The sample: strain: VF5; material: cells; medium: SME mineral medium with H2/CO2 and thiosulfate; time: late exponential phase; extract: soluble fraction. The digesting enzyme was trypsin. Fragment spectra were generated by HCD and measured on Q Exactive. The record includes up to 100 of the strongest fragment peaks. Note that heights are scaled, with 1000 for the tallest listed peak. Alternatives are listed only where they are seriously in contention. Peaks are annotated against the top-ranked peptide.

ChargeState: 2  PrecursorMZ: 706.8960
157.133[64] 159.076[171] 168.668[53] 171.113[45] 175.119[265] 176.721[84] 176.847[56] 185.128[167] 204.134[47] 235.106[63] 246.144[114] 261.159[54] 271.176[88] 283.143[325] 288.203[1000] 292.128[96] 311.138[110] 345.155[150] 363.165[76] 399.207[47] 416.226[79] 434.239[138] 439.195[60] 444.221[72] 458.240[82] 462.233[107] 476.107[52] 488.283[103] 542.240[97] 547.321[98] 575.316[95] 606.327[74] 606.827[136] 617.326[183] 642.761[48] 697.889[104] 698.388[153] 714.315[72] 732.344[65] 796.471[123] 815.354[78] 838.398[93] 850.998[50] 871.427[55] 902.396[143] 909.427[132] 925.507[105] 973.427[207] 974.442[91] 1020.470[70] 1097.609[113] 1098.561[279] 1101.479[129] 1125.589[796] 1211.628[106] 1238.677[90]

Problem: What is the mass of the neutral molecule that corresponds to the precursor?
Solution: Result 1411.777 Da; calc: (m/z − 1.00728) × 2.

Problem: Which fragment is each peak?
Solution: 175.119 -> y1 +R, 288.203 -> y2 +I, 488.283 -> y4 +AE, 617.326 -> y5 +E, 732.344 -> y6 +D, 185.128 -> b2 +IA, 796.471 -> b8, 925.507 -> b9 +E, 1125.589 -> b11 +AE, 1238.677 -> b12 +I, 271.176 -> y2-NH3, 871.427 -> y7-NH3, 1098.561 -> y10-NH3, 1211.628 -> y11-NH3, 606.327 -> y11-NH3²⁺, 157.133 -> a2, 697.889 -> prec-H2O²⁺, 698.388 -> prec-NH3²⁺, 171.113 -> internal LG

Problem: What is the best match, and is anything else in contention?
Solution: IALGGIRDEAEIR
Confidence in the match: firm

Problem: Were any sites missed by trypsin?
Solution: Missed cleavages: 1; C-terminal to R7.

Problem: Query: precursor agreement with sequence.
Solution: By calculation the m/z is 706.8964, which means an error of -0.6 ppm.